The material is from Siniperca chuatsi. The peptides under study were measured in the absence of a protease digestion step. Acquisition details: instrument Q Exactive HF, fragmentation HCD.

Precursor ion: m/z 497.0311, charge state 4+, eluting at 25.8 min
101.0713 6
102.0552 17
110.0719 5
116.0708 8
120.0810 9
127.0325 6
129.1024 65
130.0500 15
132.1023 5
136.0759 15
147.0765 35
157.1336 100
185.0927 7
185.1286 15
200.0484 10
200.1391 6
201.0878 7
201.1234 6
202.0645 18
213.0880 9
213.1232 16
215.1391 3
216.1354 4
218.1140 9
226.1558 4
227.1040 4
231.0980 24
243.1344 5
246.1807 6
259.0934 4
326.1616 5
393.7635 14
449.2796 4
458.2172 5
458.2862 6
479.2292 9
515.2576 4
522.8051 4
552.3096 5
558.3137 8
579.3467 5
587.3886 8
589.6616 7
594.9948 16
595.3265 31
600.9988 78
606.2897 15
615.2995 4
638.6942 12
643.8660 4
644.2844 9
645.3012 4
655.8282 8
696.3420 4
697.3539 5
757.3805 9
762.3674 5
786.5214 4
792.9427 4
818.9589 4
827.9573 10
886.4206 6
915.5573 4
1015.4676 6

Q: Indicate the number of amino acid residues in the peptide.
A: It contains 17 residues.

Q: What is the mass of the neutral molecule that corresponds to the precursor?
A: Using (m/z − 1.00728) × 4, the mass is 1984.095 Da.

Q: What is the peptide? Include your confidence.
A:
* AIQRTEELEEAKKKLAQ [99%]

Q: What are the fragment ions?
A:
- 157.13: a2
- 601.00: y15^3+
- 147.08: y1
- 231.10: int. TE
- 102.06: imm E
- 185.13: b2
- 130.05: y1-17
- 393.76: y7^2+
- 638.69: y16^3+
- 827.96: b14^2+
- 218.11: y2
- 213.09: int. TE-18
- 587.39: y5
- 558.31: y14^3+
- 201.09: y2-17
- 458.29: y8^2+
- 101.07: imm Q
- 200.14: int. AK
- 552.31: b14^3+
- 579.35: y10^2+
- 243.13: int. EL
- 449.28: y8-18^2+
- 522.81: y9^2+
- 515.26: int. QRTE
- 259.09: int. EE
- 818.96: b14-18^2+
- 786.52: y7
- 643.87: y11^2+
- 915.56: y8
- 215.14: int. EL-28

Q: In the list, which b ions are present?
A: b2 and b14.

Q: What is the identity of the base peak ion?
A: Peak m/z 157.1336 -> a2: the first 2 residues (AI), charge 1+, minus CO.

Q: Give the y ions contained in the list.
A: y1, y2, y5, y7, y8, y9, y10, y11, y14, y15 and y16.

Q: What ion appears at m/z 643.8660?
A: You are looking at y11^2+ at m/z 643.8660, which corresponds to the last 11 residues (ELEEAKKKLAQ), charge 2+.